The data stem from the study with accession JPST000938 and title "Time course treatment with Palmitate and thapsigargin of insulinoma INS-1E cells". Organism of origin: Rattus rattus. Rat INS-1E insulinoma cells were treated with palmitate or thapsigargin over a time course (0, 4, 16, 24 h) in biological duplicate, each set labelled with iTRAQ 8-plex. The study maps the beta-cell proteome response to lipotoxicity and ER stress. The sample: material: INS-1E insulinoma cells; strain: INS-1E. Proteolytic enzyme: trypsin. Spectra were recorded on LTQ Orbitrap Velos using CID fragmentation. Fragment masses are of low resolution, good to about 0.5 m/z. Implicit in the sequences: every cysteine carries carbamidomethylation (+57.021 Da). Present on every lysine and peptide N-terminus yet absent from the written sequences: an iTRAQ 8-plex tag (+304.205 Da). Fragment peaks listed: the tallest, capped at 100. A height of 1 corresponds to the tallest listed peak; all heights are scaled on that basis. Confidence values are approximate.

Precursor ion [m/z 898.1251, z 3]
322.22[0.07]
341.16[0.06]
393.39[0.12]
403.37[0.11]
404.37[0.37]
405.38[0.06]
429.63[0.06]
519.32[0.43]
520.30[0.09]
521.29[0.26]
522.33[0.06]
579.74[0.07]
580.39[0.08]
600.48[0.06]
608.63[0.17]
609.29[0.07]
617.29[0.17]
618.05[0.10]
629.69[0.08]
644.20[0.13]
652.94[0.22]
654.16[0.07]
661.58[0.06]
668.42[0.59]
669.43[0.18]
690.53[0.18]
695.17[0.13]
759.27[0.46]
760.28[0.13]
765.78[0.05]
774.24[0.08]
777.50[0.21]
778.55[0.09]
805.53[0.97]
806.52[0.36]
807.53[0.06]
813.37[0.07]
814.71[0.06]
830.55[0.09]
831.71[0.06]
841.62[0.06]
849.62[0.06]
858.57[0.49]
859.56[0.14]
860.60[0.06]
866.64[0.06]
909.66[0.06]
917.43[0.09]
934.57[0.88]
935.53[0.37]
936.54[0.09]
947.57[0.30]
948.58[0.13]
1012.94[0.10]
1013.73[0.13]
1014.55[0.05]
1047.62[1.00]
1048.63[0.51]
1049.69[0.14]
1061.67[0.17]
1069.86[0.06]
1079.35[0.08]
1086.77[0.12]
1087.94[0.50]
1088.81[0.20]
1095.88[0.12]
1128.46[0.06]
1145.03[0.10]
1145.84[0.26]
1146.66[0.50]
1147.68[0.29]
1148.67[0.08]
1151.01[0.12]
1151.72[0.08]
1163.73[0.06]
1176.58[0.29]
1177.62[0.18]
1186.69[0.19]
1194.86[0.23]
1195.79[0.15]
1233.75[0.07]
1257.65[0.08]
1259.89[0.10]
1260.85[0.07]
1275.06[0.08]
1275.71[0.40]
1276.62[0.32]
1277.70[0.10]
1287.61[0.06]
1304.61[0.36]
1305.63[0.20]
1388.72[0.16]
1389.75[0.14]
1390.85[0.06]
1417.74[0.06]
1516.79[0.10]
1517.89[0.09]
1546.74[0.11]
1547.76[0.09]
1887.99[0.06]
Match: VN(deam)GNSVANDGALEVLEHFQAFR [0.90]; alternatively VNGN(deam)SVANDGALEVLEHFQAFR [0.05]
These differ only in where the modification sits.
Elemental formula: C111[13C]7H182N33[15N]O38
Bond coverage: 19 of 21
Measured neutral mass: 2691.353 Da
Order not fixed by the main ion series: G3-N4, V6-A7
Peak annotations under the best match: {"322.22": "y2", "393.39": "y3", "403.37": "y6^2+", "404.37": "b1", "405.38": "b1 M+1", "519.32": "b2", "520.30": "b2 M+1", "521.29": "y4", "522.33": "y4 M+1", "652.94": "b11^2+", "668.42": "y5", "669.43": "y5 M+1", "690.53": "b4", "695.17": "y11^2+", "759.27": "y13^2+", "774.24": "b13^2+", "777.50": "b5", "778.55": "b5 M+1", "805.53": "y6", "806.52": "y6 M+1", "814.71": "b14-18^2+", "858.57": "b6-18", "859.56": "b6-18 M+1", "917.43": "y7-17", "934.57": "y7", "935.53": "y7 M+1", "947.57": "b7", "948.58": "b7 M+1", "1012.94": "b17^2+", "1047.62": "y8", "1048.63": "y8 M+1", "1061.67": "b8", "1086.77": "b18^2+", "1087.94": "y20^2+", "1145.03": "y21^2+", "1146.66": "y9", "1147.68": "y9 M+1", "1151.01": "b19^2+", "1176.58": "b9", "1177.62": "b9 M+1", "1233.75": "b10", "1257.65": "y10-18", "1259.89": "b21^2+", "1275.71": "y10", "1276.62": "y10 M+1", "1287.61": "b11-17", "1304.61": "b11", "1305.63": "b11 M+1", "1388.72": "y11", "1389.75": "y11 M+1", "1417.74": "b12", "1516.79": "y13", "1517.89": "y13 M+1", "1546.74": "b13", "1547.76": "b13 M+1", "1887.99": "b16"}